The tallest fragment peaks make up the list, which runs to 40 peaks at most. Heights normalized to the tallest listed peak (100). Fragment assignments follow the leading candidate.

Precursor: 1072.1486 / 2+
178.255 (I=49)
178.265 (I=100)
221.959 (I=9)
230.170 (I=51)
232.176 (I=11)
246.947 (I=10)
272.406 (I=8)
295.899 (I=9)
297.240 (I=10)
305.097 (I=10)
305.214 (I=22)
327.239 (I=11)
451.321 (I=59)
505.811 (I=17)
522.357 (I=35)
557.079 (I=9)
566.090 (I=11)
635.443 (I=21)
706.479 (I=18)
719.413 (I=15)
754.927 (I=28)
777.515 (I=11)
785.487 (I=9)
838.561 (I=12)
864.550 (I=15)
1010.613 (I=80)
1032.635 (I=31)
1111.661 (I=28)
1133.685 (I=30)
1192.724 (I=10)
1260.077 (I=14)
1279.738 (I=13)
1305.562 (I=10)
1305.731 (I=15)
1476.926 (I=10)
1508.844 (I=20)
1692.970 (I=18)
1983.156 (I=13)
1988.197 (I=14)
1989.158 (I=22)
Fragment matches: 451.321 y1, 522.357 y2, 635.443 y3, 706.479 y4, 777.515 y5, 864.550 y6, 1032.635 y8, 1133.685 y9, 1305.731 y11, 838.561 b2, 1010.613 b4, 1111.661 b5, 1279.738 b7, 719.413 b9(2+), 1508.844 b10, 754.927 b10(2+), 1692.970 b12, 305.214 cleaved tag
What it could be:
  (+304.21)-TK(+304.21)GDTPASAALAK(+304.21) | 99%
Modifications: a TMTpro tag on the N-terminus, a TMTpro tag on K2 and a TMTpro tag on K13; Precursor mass error: -0.2 ppm; Protein: MICOS complex subunit MIC60 (Immt, E9Q800); Organism: Mus musculus; Stretches of unproven order: T1-K2, G3-D4, P6-A7

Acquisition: Sample from Mus musculus. Experimental condition: material: heart. The enzyme used for digestion was trypsin. Instrument used: Orbitrap Fusion Lumos. Fragmentation used: HCD.